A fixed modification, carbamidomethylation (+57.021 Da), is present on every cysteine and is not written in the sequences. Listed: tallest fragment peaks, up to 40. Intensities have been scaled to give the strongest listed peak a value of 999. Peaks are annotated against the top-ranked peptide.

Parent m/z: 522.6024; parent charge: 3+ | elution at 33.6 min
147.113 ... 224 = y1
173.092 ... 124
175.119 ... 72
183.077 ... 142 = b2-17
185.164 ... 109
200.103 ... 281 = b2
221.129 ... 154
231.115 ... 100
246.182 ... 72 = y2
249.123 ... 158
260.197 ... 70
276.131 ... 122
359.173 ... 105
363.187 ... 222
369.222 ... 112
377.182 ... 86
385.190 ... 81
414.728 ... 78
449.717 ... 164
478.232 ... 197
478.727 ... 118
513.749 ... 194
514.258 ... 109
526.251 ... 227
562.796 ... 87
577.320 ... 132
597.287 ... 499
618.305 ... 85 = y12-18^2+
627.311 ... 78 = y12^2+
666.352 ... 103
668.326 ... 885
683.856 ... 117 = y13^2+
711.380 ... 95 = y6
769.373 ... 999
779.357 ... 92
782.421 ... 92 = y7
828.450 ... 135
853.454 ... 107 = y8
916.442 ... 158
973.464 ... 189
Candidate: AQLEEAAAAHAQEVK (0.99)
Mods: none
Calculated mass: 1564.7845 Da
Bond coverage: 7 of 14
Species: Bos taurus
Residues the ladder does not order: A1-Q2, E4-A7, H10-E13
Likely co-fragmented peptide: AGFTAAYSEK, 2+, precursor 522.75. Ions: 363.187 y3; 377.182 b4; 526.251 y4; 597.287 y5; 668.326 y6; 769.373 y7; 916.442 y8; 973.464 y9

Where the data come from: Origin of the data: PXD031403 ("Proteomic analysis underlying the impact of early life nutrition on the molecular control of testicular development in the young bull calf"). Species sampled: Bos taurus. Holstein bull calves were fed a high or moderate plane of nutrition for the first 12 weeks of life. Testes parenchyma proteomes were compared to see how early life nutrition affects testicular development. Sample details: material: testes parenchyma. Peptides were generated by digestion with trypsin. Mass spectrometer: Q Exactive. Fragmentation method: HCD.